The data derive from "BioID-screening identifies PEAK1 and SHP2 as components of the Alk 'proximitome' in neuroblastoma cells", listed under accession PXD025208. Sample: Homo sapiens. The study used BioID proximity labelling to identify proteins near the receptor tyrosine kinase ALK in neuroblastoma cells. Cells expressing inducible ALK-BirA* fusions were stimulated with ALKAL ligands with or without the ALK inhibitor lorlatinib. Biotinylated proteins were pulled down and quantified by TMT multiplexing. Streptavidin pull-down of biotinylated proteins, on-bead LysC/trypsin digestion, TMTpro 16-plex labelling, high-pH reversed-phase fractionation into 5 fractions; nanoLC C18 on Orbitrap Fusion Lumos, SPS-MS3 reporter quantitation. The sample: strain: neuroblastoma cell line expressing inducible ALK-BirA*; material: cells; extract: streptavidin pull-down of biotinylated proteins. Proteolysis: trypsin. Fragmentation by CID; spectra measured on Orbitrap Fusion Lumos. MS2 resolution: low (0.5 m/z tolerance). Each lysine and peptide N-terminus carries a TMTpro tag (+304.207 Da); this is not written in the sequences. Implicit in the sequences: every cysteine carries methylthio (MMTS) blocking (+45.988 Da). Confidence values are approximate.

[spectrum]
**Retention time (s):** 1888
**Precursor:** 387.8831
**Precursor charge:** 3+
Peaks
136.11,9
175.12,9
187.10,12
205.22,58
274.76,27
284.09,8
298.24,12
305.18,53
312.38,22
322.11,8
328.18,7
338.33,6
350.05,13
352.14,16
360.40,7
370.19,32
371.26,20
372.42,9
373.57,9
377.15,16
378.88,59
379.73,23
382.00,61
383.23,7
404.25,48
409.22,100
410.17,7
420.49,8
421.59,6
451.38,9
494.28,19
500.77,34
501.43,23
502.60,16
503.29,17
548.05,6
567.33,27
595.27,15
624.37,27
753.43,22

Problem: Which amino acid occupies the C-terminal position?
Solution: R, that is, arginine.

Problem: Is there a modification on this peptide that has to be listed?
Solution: No, none to report.

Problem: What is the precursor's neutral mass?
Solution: A neutral mass of 1160.627 Da follows from (m/z − 1.00728) × 3.

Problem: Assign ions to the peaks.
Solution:
  409.22 y3+
  382.00 precursor-H2O+++
  205.22 y3++
  404.25 b1+
  624.37 b3+
  567.33 b2+
  753.43 b4+
  494.28 b6++
  377.15 b4++
  595.27 y5+
  298.24 y5++
  175.12 y1+
  136.11 immonium Y
  410.17 y3+ M+1

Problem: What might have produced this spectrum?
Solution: VYGEPHR (high, 99%)

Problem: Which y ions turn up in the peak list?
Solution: y1, y3 and y5.